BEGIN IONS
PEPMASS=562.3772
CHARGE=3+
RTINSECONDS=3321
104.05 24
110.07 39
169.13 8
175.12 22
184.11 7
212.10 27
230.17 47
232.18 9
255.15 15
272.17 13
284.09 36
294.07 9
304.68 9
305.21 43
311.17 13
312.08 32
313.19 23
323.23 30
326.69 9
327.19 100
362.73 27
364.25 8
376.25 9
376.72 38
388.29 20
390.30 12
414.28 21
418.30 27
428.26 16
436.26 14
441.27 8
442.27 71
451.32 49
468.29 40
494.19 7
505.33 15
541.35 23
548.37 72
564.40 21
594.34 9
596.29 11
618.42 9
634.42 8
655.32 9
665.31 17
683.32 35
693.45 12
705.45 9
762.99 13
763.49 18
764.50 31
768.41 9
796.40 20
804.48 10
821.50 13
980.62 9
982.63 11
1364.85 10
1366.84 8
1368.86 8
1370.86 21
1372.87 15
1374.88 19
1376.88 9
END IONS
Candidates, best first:
- [+304.2071]-LSLSK[+304.2071]PK[+304.2071], fairly high
Molecular formula: C59[13C]21H140N12[15N]6O19 | Theoretical neutral mass: 1684.1069 Da | Precursor mass error: +1.7 ppm | Backbone bonds with an ion: 6 of 6 | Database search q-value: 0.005 | Source protein: RecQ-like DNA helicase BLM (BLM, P54132) | Measured neutral mass: 1684.110 Da | Order taken from the database: none
Annotated peaks:
  548.37 y2+
  451.32 y1+
  305.21 tag ion
  418.30 b1+
  505.33 b2+
  390.30 a1+
  618.42 b3+
  705.45 b4+
  634.42 y6++

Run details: Recorded for this sample: organism: Homo sapiens; influenza A virus; strain: A549; material: cells; fraction: F14. Digested with trypsin. The data were collected using HCD fragmentation.